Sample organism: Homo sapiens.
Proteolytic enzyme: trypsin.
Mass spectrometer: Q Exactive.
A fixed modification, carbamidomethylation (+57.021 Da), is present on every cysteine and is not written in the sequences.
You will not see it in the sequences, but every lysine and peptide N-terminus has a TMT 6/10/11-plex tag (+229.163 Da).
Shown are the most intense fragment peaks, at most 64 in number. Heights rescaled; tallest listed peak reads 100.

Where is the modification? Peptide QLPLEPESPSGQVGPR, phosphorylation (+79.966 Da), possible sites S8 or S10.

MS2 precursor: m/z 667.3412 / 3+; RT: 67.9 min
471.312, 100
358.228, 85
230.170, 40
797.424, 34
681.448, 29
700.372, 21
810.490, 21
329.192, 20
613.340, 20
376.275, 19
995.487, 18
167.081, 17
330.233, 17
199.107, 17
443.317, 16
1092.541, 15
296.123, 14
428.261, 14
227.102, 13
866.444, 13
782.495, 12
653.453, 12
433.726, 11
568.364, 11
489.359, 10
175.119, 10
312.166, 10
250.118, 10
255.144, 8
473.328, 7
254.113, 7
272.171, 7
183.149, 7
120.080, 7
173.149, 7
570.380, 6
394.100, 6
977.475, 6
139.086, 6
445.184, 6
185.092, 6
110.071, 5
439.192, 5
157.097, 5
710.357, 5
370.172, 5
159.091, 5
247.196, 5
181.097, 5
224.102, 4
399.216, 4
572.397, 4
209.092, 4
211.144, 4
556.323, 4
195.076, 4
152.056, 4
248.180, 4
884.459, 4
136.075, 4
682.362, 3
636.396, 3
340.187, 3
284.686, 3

The modification is assigned to S8: QLPLEPES(ph)PSGQVGPR. The signal assigned to y8 2+ at 399.216, y7 at 700.372 and y8 at 797.424 is compatible with S8 and not with S10.

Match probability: 0.99
Identified fragments: 157.097 is int. VG, 167.081 is int. PS-H2O, 175.119 is y1, 183.149 is int. LP-CO, 185.092 is int. PS, 199.107 is int. EP-CO, 209.092 is int. EP-H2O, 211.144 is int. LP, 227.102 is int. EP, 230.170 is intact tag, 255.144 is y2-NH3, 272.171 is y2, 312.166 is y3-NH3, 329.192 is y3, 330.233 is a1, 340.187 is int. PLE, 358.228 is b1, 370.172 is int. PSGQ, 394.100 is int. PES(ph), 399.216 is y8 2+, 428.261 is y4, 433.726 is y9-H3PO4 2+, 443.317 is a2, 471.312 is b2, 556.323 is y5, 568.364 is b3, 613.340 is y6, 653.453 is a4, 681.448 is b4, 682.362 is y7-H2O, 700.372 is y7, 782.495 is a5, 797.424 is y8, 810.490 is b5, 866.444 is y9-H3PO4, 995.487 is y10-H3PO4, 1092.541 is y11-H3PO4